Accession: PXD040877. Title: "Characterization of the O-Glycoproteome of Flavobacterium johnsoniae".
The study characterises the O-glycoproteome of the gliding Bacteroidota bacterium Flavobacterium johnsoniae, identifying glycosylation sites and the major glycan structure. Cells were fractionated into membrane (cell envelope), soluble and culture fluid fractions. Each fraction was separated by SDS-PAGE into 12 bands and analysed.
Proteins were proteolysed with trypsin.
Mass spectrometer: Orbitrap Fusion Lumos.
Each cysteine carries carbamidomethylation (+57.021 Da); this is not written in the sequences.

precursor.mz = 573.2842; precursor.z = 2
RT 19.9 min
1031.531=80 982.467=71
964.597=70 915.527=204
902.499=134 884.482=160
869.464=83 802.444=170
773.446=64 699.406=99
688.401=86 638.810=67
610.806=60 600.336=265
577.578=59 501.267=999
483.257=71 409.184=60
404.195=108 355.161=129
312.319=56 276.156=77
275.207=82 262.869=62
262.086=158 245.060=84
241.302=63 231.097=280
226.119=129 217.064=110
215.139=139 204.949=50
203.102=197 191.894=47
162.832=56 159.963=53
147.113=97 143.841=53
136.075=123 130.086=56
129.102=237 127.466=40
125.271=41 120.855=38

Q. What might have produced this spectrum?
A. M[Oxidation]NGQVVPQEK
Estimated confidence: confident, 99%

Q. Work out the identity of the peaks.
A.
y1-H2O 129.102
y1-NH3 130.086
y1 147.113
b2-NH3 245.060
b2 262.086
y2 276.156
int PQE 355.161
y4-H2O 483.257
y4 501.267
y5 600.336
y6 699.406
y8 884.482

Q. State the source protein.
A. Nitroreductase (Fjoh_4487, A5FBD8), residues 16 to 25.

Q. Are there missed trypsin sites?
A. None present.